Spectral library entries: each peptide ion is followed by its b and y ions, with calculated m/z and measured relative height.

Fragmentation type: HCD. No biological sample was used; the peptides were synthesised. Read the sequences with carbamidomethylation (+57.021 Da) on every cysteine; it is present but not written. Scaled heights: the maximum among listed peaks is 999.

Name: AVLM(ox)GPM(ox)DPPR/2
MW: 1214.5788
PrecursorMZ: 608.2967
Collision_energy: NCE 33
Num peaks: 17
171.113 200 b2
175.119 90 y1
272.172 40 y2
284.197 170 b3
364.673 50 y6++
369.224 999 y3
393.184 50 y7++
431.232 40 b4
466.702 120 y8++
484.251 30 y4
523.244 90 y9++
631.287 10 y5
728.340 100 y6
785.361 460 y7
847.369 10 b8
932.396 120 y8
1045.480 70 y9

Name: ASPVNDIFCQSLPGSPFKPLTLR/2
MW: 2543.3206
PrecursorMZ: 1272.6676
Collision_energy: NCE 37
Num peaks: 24
175.119 100 y1
256.129 40 b3
288.203 40 y2
355.198 50 b4
389.251 30 y3
469.241 20 b5
502.335 10 y4
584.267 50 b6
599.388 470 y5
606.859 30 y11++
697.352 60 b7
727.482 70 y6
844.420 30 b8
874.551 20 y7
971.604 260 y8
1058.636 50 y9
1115.657 80 y10
1212.710 999 y11
1325.794 110 y12
1412.826 190 y13
1540.885 80 y14
1700.915 100 y15
1847.984 100 y16
1961.068 20 y17

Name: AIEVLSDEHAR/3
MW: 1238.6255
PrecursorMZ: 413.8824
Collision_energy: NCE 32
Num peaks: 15
175.119 290 y1
185.128 270 b2
192.111 20 y3++
246.156 100 y2
256.632 20 y4++
314.146 30 y5++
357.662 300 y6++
383.215 200 y3
414.204 210 y7++
463.738 20 y8++
512.258 330 y4
627.284 270 y5
714.317 999 y6
827.401 599 y7
926.469 20 y8

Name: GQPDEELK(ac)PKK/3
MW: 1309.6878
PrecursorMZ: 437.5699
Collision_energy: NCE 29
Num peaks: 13
147.113 100 y1
186.087 320 b2
186.634 10 y3++
275.208 20 y2
372.261 350 y3
457.271 40 y7++
514.785 70 y8++
542.366 120 y4
563.311 999 y9++
655.450 100 y5
784.493 90 y6
913.535 210 y7
1028.562 260 y8

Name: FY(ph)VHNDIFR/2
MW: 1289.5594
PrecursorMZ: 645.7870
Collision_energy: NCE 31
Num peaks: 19
175.119 230 y1
322.187 140 y2
391.105 979 b2
401.204 450 y6++
428.655 30 b6++
435.271 360 y3
450.738 290 y7++
490.174 270 b3
550.298 190 y4
572.253 420 y8++
627.233 170 b4
664.341 769 y5
741.276 60 b5
801.400 999 y6
856.303 170 b6
900.469 579 y7
969.387 80 b7
1116.455 30 b8
1143.498 70 y8

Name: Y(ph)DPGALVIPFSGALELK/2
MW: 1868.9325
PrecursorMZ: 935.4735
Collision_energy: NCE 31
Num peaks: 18
147.113 40 y1
260.197 10 y2
389.239 10 y3
502.324 40 y4
513.138 100 b4
584.175 200 b5
630.382 40 y6
697.259 260 b6
717.414 70 y7
756.445 20 y15++
796.328 280 b7
864.483 20 y8
909.412 110 b8
961.535 999 y9
1074.619 420 y10
1173.688 250 y11
1286.772 170 y12
1357.809 50 y13

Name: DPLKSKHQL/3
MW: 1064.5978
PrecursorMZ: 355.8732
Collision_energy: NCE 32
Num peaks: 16
132.102 470 y1
199.113 30 y3++
213.087 300 b2
260.160 210 y2
306.677 90 y5++
326.171 60 b3
370.724 619 y6++
397.219 979 y3
403.730 60 b7++
427.266 529 y7++
475.793 320 y8++
525.314 190 y4
541.298 40 b5
612.346 999 y5
740.441 909 y6
853.525 220 y7

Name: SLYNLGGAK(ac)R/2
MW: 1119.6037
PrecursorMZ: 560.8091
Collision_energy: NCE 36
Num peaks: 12
175.119 110 y1
201.123 200 b2
345.224 40 y2
364.187 50 b3
416.262 30 y3
473.283 190 y4
478.230 40 b4
530.305 999 y5
591.314 30 b5
643.389 390 y6
757.432 490 y7
920.495 330 y8

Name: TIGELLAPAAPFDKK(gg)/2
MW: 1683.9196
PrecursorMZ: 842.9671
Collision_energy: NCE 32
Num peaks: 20
215.139 130 b2
261.156 50 y1
272.160 70 b3
389.251 190 y2
401.203 140 b4
494.267 20 y8++
504.278 90 y3
514.287 90 b5
586.327 20 y10++
627.371 30 b6
651.346 30 y4
698.408 20 b7
748.399 639 y5
819.436 180 y6
890.473 60 y7
987.526 999 y8
1058.563 360 y9
1171.647 140 y10
1284.731 50 y11
1470.795 30 y13

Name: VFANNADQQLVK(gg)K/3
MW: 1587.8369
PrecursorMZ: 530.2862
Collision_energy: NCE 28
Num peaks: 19
147.113 310 y1
247.144 579 b2
301.205 80 y4++
318.181 100 b3
389.251 759 y2
488.319 969 y3
546.267 230 b5
579.317 160 y9++
601.403 829 y4
617.304 170 b6
636.339 270 y10++
671.857 999 y11++
729.462 450 y5
732.331 230 b7
745.392 609 y12++
857.520 130 y6
972.547 310 y7
988.448 160 b9
1043.584 170 y8